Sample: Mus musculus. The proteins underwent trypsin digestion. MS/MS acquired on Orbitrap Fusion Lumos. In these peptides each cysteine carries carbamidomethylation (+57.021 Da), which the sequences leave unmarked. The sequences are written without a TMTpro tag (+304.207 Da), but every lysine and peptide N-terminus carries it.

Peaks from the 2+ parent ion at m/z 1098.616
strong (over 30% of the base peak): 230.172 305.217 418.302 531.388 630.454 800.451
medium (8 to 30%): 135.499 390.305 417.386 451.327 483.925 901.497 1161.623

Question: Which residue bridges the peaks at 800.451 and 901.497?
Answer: Gap 101.046: threonine (T), residue mass 101.048.

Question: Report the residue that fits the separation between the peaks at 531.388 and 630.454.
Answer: A difference of 99.066 is observed; it matches valine (V), residue mass 99.068.

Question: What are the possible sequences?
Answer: IIVYNQPYTGYEK (very strong)

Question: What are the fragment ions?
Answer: 418.302 b1, 305.217 cleaved tag, 531.388 b2, 800.451 y4, 630.454 b3, 1161.623 y7, 390.305 a1, 451.327 y1, 901.497 y5

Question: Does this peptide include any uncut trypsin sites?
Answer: Missed sites: 0.

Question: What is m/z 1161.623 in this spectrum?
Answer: The signal at m/z 1161.623 is annotated y7: the last 7 residues (PYTGYEK), charge 1+.